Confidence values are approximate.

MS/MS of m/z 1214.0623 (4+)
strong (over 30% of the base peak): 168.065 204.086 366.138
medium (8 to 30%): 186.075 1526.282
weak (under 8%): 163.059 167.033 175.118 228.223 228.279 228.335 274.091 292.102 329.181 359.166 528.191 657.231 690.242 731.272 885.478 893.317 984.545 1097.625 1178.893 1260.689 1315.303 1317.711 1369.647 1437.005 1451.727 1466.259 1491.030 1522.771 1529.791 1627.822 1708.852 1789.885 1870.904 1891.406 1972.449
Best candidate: RSDSVILNVLYGPDAPTISPLNTSYR carrying about 2003 Da of N-glycan of unsettled composition, taking the precursor as the M+2 isotope peak 0.90
Annotation: y1 175.12; b3 359.17; b8 885.48; b9 984.55; b10 1097.63; b11 1260.69; b12 1317.71; b14 1529.79; ox HexNAc-2H2O 168.07; ox HexNAc-H2O 186.08; ox HexNAc 204.09; ox NeuAc-H2O 274.09; ox NeuAc 292.10; ox HexHexNAc 366.14; ox Hex2HexNAc 528.19; ox HexHexNAcNeuAc 657.23; Y1 2+ 1526.28; Y2 2+ 1627.82; Y3 2+ 1708.85; Y4 2+ 1789.89; Y5 2+ 1870.90; int LNT 329.18

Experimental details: Digestion was done with trypsin. Peptide fragmentation: HCD.